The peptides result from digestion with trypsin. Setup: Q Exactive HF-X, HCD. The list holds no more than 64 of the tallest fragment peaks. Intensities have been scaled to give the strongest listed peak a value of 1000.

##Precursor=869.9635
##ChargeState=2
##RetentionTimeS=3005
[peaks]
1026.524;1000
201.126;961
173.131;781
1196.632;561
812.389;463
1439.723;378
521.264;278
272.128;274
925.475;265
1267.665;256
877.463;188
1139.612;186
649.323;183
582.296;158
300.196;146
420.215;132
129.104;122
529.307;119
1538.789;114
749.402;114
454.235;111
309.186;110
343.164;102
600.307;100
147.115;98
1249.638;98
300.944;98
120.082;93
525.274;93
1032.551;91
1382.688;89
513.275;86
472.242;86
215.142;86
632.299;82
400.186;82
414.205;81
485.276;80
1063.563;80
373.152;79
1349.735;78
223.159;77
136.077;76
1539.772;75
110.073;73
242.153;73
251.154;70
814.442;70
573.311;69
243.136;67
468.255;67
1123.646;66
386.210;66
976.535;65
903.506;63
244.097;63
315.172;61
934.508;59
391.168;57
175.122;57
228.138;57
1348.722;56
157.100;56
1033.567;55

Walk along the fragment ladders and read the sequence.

The precursor, m/z 869.9635 with charge state 2+, has neutral mass 1737.912 Da.

Beginning at water plus a proton (19.018), read the y ions from the C-terminus:
y1 147.115: +128.097 = K
y? 420.215: +273.100 = a gap that could be C(+57.02) + L/I, or S + W
y? 521.264: +101.049 = T
y? 649.323: +128.059 = Q
y? 812.389: +163.066 = Y
y? 925.475: +113.086 = L/I
y? 1026.524: +101.049 = T
y? 1139.612: +113.088 = L/I
y? 1196.632: +57.020 = G
y? 1267.665: +71.033 = A
y? 1382.688: +115.023 = D
y? 1439.723: +57.035 = G
y? 1538.789: +99.066 = V
From the end of the y ladder to the whole peptide (MH+): 200.13 = a gap that could be L/I + S, or T + V

b series read N-terminus first; origin at a proton (1.007):
b2 201.126: +200.119 = a gap that could be L/I + S, or T + V
b3 300.196: +99.070 = V
b5 472.242: +172.046 = a gap that could be D + G
b? 600.307: +128.065 = a gap that could be Q, or A + G
b? 814.442: +214.135 = a gap that could be L/I + T

What the steps support is [200.119 Da]VGDAGLTLYQT[273.100 Da]K; they leave the rest open. L stands for leucine or isoleucine, which have the same mass.

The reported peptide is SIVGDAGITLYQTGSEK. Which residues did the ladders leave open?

200.119 = SI (calculated 200.116)
273.100 = GSE (calculated 273.096)
Whole peptide: calculated 1737.878 Da, measured 1737.912.

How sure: 0.90
Assigned peaks:
  147.12 y1
  420.22 y4
  521.26 y5
  649.32 y6
  812.39 y7
  925.48 y8
  1026.52 y9
  1139.61 y10
  1196.63 y11
  1267.67 y12
  1382.69 y13
  1439.72 y14
  1538.79 y15
  201.13 b2
  300.20 b3
  472.24 b5
  600.31 b7
  814.44 b9
  129.10 y1-H2O
  632.30 y6-NH3
  454.24 b5-H2O
  525.27 b6-H2O
  582.30 b7-H2O
  173.13 a2
  157.10 internal VG
  215.14 internal IT
  242.15 internal AGI
  244.10 internal GDA
  272.13 internal VGD
  343.16 internal VGDA
  136.08 immonium Y